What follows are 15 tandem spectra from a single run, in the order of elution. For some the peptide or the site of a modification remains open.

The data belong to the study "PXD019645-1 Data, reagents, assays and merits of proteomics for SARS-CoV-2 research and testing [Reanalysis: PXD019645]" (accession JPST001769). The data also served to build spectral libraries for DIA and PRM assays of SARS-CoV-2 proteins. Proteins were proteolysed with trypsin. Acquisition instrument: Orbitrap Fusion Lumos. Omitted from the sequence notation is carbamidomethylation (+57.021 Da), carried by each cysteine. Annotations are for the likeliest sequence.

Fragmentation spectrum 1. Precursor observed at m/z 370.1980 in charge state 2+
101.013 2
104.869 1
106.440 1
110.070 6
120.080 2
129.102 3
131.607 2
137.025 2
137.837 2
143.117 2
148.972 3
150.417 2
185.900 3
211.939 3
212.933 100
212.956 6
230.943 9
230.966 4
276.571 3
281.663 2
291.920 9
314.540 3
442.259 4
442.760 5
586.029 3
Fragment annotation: no ion series assigned
Peptide matches: unassigned

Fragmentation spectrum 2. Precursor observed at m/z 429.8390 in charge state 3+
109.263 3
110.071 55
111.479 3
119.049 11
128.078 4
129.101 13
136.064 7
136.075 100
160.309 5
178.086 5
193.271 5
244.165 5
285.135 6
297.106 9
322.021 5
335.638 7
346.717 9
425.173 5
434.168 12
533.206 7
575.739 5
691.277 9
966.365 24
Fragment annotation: no ion series assigned
Peptide matches: no reliable match

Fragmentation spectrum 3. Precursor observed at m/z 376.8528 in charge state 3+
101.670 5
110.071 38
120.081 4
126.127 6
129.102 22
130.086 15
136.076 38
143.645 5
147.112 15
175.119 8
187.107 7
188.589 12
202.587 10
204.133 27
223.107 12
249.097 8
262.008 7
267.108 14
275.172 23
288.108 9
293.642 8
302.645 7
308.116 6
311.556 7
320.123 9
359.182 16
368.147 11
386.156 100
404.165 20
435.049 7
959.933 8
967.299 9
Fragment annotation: no ion series assigned
Peptide matches: no peptide assigned

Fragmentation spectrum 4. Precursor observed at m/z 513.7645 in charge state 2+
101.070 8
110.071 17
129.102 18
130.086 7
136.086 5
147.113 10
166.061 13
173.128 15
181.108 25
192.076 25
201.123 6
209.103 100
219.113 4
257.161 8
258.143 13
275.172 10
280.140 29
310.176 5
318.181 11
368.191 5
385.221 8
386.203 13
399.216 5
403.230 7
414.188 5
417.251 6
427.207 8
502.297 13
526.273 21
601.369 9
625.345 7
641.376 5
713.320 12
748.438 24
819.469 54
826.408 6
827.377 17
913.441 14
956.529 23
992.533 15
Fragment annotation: no ion series assigned
Peptide matches: unassigned

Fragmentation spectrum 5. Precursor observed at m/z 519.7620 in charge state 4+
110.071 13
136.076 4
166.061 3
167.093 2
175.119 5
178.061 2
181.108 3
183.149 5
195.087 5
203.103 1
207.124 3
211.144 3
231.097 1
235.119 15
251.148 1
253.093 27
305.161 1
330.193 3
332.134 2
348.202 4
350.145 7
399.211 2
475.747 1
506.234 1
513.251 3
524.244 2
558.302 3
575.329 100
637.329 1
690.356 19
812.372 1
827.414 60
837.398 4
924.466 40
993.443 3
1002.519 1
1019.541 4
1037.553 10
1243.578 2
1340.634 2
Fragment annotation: 175.119 [y1], 399.211 [y3], 513.251 [y4], 993.443 [y8], 1243.578 [y10], 1340.634 [y11], 195.087 [b2], 524.244 [b5], 637.329 [b6], 506.234 [b5-H2O], 167.093 [a2], 110.071 [imm H], 136.076 [imm Y]
Peptide matches:
1. GHTEVIVPHLTESYNSHR [0.90]
Chemical formula: C90H138N28O29
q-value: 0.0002
Residues the ladder does not order: G1-H2, T3-V5, H9-L10, T11-Y14, S16-H17

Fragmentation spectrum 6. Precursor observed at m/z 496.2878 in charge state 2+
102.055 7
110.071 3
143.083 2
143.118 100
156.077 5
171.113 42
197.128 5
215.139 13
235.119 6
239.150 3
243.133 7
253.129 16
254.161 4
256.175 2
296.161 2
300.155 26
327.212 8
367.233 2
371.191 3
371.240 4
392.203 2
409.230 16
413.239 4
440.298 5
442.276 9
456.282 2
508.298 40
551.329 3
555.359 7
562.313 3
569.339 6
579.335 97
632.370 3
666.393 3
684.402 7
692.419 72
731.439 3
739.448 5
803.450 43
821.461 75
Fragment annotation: no ion series assigned
Peptide matches: no reliable match

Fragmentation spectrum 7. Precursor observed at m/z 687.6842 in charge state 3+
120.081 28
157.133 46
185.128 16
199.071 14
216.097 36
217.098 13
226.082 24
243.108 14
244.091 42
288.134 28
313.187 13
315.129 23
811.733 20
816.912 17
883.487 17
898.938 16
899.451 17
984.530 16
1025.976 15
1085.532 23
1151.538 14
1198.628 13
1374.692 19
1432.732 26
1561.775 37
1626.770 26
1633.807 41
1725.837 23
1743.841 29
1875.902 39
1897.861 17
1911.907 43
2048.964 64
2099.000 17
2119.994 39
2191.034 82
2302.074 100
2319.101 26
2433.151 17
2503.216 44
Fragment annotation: no ion series assigned
Peptide matches: unassigned

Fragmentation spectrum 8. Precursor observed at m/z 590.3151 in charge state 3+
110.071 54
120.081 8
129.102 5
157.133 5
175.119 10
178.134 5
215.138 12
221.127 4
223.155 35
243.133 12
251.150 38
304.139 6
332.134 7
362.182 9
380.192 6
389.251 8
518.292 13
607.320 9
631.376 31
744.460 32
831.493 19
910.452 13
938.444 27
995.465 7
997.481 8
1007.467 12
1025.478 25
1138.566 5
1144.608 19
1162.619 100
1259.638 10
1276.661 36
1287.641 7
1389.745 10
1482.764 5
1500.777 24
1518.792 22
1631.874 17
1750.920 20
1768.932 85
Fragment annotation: no ion series assigned
Peptide matches: not identified

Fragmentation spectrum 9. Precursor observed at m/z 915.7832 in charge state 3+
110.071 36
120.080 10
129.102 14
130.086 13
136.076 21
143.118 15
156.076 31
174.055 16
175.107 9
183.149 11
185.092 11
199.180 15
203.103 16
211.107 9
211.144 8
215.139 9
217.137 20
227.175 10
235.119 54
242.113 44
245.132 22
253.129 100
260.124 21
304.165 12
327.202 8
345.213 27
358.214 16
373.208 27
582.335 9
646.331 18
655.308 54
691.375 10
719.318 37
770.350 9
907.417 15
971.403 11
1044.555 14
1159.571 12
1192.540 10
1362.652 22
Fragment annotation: no ion series assigned
Peptide matches: unidentified

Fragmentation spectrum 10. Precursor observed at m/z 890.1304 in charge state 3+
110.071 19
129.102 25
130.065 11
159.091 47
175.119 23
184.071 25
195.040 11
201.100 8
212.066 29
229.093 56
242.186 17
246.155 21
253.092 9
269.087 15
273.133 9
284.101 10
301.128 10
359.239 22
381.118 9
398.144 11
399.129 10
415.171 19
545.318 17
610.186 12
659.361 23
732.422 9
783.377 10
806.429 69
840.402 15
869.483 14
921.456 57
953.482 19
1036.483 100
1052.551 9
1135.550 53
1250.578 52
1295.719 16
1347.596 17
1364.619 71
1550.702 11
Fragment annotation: no ion series assigned
Peptide matches: no confident match

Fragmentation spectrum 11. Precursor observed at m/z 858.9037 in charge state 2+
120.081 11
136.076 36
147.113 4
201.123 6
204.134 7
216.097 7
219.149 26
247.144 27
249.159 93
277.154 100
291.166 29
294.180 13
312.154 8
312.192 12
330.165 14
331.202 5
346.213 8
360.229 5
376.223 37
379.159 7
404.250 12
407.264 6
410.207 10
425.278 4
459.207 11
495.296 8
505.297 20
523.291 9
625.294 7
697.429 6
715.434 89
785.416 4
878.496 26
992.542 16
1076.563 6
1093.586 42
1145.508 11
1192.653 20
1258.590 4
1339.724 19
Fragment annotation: 147.113 [y1], 1145.508 [y10], 1258.590 [y11], 330.165 [b3], 459.207 [b4], 312.154 [b3-H2O], 120.081 [imm F]
Peptide matches:
1. [+42.0106]-SSLEISSSCFSLETK [0.90]
Chemical formula: C72H117N17O29S
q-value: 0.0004
Residues the ladder does not order: S1-L3, S6-T14

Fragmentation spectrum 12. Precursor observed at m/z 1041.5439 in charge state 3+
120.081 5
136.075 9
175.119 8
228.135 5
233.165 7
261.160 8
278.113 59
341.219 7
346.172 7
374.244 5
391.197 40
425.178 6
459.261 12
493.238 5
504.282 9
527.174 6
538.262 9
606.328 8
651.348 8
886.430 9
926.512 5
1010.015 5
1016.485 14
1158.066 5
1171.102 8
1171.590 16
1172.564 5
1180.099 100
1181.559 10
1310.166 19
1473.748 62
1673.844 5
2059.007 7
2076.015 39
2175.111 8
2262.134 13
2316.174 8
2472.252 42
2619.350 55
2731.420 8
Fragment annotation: 175.119 [y1], 1016.485 [y8], 1473.748 [y12], 1010.015 [y17^2], 2076.015 [y18], 2175.111 [y19], 2262.134 [y20], 1180.099 [y21^2], 2472.252 [y22], 2619.350 [y23], 1310.166 [y23^2], 278.113 [b2], 391.197 [b3], 504.282 [b4], 651.348 [b5], 2059.007 [y18-NH3], 1171.102 [y21-H2O^2], 1171.590 [y21-NH3^2], 228.135 [NL internal], 233.165 [IF-CO internal], 261.160 [IF internal], 341.219 [NLI internal], 374.244 [LIF internal], 120.081 [imm F], 136.075 [imm Y]
Peptide matches:
1. YNLIFIPSVGPGYIDTSIRPWNTQNTR [0.90]
Chemical formula: C143H216N38O41
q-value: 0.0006
Residues the ladder does not order: Y1-N2, P11-D15, T16-R19, P20-T26

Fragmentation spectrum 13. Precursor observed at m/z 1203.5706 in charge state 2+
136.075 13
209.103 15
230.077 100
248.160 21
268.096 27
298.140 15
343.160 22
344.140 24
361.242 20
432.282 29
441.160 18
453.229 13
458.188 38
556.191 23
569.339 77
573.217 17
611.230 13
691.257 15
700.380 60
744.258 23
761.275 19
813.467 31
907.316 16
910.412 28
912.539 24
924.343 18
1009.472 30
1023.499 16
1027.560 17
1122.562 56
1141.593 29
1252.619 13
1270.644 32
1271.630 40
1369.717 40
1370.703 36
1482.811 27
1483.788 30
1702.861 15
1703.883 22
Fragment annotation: 248.160 [y2], 361.242 [y3], 432.282 [y4], 569.339 [y5], 700.380 [y6], 813.467 [y7], 912.539 [y8], 1027.560 [y9], 1141.593 [y10], 1270.644 [y11], 1369.717 [y12], 1482.811 [y13], 1702.861 [y15], 230.077 [b2], 343.160 [b3], 458.188 [b4], 573.217 [b5], 761.275 [b7], 924.343 [b8], 1252.619 [y11-H2O], 1023.499 [y18-H2O^2], 441.160 [b4-NH3], 556.191 [b5-NH3], 744.258 [b7-NH3], 907.316 [b8-NH3], 209.103 [HA internal], 453.229 [IMHA internal], 136.075 [imm Y]
Peptide matches:
1. DNLDDMGYIVENDVIMHALTK [0.99]
Chemical formula: C103H164N26O36S2
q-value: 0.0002
Residues the ladder does not order: D1-N2, T20-K21

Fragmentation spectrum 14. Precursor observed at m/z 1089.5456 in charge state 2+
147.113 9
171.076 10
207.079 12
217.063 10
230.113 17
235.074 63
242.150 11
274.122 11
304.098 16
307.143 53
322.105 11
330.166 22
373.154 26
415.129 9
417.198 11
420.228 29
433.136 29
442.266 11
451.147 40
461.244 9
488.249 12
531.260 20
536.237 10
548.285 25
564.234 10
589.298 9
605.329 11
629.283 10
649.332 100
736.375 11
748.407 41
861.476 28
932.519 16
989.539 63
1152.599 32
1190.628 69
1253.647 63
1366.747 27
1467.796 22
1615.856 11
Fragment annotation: 147.113 [y1], 307.143 [y2], 420.228 [y3], 548.285 [y4], 649.332 [y5], 748.407 [y6], 861.476 [y7], 932.519 [y8], 989.539 [y9], 1152.599 [y10], 1253.647 [y11], 1366.747 [y12], 1467.796 [y13], 235.074 [b2], 322.105 [b3], 451.147 [b4], 564.234 [b5], 531.260 [y4-NH3], 171.076 [b2-CH4SO], 217.063 [b2-H2O], 304.098 [b3-H2O], 433.136 [b4-H2O], 207.079 [a2], 536.237 [a5], 230.113 [TQ internal], 242.150 [QL internal], 274.122 [LC internal], 330.166 [SEL internal], 417.198 [SSEL internal], 442.266 [LVTQ internal]
Peptide matches:
1. M[+15.9949]SSELFTLTYGALVTQLCK [0.99]
Chemical formula: C96H156N22O31S2
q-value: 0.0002
Residues the ladder does not order: M1-S2

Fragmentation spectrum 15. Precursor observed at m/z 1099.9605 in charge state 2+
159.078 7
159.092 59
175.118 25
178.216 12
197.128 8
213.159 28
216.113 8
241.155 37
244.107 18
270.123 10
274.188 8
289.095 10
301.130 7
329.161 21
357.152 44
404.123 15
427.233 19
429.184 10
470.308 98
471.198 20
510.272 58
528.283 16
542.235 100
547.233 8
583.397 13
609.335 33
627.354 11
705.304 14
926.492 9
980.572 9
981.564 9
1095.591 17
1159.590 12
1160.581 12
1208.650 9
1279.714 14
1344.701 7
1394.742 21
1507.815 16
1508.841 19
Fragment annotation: no ion series assigned
Peptide matches: unknown